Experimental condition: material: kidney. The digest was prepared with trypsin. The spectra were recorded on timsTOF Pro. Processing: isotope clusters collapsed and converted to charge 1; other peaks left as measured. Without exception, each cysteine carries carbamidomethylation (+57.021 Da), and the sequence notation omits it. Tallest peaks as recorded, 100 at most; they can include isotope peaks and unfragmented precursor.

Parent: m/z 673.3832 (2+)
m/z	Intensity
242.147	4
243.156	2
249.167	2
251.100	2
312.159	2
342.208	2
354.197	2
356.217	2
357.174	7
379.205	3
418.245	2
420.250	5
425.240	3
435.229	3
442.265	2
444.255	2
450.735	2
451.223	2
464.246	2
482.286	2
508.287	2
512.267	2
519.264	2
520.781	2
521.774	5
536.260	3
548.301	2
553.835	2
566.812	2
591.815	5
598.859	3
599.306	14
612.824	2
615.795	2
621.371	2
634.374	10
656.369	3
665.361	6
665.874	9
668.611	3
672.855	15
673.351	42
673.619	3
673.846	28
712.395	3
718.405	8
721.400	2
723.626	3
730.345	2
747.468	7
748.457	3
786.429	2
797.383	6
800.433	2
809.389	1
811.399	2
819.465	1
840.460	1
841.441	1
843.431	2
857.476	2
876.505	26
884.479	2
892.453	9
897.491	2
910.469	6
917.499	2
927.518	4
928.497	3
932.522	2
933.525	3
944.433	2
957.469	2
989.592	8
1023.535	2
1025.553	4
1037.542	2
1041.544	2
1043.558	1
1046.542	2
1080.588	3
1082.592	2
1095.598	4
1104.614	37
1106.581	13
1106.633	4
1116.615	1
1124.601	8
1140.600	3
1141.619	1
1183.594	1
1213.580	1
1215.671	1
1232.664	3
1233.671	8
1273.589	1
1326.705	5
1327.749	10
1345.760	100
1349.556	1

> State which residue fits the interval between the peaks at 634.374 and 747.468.
Taking the difference yields 113.094, in agreement with leucine or isoleucine (L/I), residue mass 113.084.

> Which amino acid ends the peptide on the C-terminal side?
K, that is, lysine.

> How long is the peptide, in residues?
11 residues long.

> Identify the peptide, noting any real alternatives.
LQDLELK(+86.04)TATK
Reliability: 0.85
Could also be: LQDLELKTATK(+86.04) (prob. 0.05)
The fragments leave the site open.

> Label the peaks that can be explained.
242.147 → b2+
356.217 → int. LEL
357.174 → b3+
420.250 → y4+
591.815 → b10-NH3++
599.306 → b5+
634.374 → y5+
712.395 → b6+
747.468 → y6+
876.505 → y7+
989.592 → y8+
1080.588 → b9-H2O+
1104.614 → y9+
1215.671 → y10-NH3+
1232.664 → y10+
1345.760 → prec+

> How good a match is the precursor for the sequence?
A theoretical m/z of 673.3823 puts the error at +1.3 ppm.

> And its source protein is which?
Vigilin (Hdlbp, Q8VDJ3), residues 173 to 183.

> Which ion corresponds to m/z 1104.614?
You are looking at y9+ at m/z 1104.614, which corresponds to the last 9 residues (DLELKTATK), charge 1+.